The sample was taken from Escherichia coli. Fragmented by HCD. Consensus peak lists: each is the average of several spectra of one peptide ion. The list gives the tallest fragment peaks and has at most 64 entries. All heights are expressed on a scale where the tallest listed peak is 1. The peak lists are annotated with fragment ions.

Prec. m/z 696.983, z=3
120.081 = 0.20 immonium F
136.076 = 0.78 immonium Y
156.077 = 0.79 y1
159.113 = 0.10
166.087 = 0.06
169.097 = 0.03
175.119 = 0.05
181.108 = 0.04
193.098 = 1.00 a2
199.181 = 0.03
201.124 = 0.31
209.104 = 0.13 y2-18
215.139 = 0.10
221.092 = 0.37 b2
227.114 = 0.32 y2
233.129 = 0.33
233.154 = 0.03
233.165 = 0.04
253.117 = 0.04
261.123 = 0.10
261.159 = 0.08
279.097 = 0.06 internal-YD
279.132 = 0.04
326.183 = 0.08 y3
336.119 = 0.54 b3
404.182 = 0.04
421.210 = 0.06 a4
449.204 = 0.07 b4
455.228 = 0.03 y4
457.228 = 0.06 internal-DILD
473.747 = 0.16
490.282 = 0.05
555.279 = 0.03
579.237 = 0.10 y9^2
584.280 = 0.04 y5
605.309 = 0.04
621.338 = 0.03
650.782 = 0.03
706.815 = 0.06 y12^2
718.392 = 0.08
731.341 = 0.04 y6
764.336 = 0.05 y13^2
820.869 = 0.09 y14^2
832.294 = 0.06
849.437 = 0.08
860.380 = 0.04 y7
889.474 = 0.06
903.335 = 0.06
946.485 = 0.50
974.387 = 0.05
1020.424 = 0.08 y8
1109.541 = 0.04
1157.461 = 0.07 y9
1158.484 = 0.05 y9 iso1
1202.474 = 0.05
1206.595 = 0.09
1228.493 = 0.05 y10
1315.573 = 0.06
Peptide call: GYDILDLAAHC(+57.02)EFEEVAH - very high, 99%
PTMs: carbamidomethylation on C11
Theoretical neutral mass: 2087.9259 Da